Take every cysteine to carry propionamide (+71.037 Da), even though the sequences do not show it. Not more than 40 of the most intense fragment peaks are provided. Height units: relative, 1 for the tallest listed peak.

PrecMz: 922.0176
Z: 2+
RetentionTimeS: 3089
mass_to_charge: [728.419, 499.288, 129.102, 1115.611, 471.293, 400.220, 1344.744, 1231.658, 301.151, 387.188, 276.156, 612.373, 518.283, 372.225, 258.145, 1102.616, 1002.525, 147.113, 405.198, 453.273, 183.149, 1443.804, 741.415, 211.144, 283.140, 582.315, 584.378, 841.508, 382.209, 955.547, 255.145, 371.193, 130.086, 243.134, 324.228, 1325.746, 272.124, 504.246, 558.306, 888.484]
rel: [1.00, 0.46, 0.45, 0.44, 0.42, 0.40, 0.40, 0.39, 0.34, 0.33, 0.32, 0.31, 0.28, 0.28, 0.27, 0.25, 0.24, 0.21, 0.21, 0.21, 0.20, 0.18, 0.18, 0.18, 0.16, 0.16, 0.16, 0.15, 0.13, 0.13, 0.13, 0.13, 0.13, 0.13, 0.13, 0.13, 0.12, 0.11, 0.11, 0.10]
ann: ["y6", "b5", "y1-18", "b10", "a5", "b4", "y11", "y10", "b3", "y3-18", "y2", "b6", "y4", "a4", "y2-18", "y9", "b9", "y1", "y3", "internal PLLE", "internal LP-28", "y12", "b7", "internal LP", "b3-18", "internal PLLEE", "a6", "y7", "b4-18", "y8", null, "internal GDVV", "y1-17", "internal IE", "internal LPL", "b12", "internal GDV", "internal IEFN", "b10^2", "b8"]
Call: KGDVVIEFNLPLLEEK, firm
Modifications: none
Mass error: +3.7 ppm
Matched intensity: 99%
Bonds covered: 12 of 15
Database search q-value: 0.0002
Precursor neutral mass: 1842.021 Da

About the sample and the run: The digesting enzyme was trypsin. Note that the instrument was Q Exactive.